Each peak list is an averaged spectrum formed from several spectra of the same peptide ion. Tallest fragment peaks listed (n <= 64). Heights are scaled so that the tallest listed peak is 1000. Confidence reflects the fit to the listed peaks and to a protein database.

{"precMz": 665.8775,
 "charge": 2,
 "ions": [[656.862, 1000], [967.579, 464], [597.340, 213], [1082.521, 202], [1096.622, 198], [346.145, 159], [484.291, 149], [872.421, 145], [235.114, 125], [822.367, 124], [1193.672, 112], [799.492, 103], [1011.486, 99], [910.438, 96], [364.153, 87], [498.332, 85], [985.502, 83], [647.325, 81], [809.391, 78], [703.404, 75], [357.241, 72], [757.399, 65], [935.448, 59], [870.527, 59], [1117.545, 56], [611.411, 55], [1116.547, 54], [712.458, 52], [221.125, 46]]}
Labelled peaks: y4 = 498.33, y5 = 611.41, y6 = 712.46, y7 = 799.49, y8 = 870.53, y9 = 967.58, y9++ = 484.29, y10 = 1096.62, y11 = 1193.67, y11++ = 597.34, b2 = 235.11, b3 = 364.15, b3-H2O = 346.15, p-H2O++ = 656.86
Candidates: {"HPEPASTLPLLR": "99%"}
Modifications: none
Formula: C60H99N17O17
Theoretical neutral mass: 1329.7405 Da
Intensity explained: 68%
Cleavages seen: 8 of 11
Residues whose order the peaks leave open: P9-R12

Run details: Origin (species): Zea mays. Fragmentation used: CID.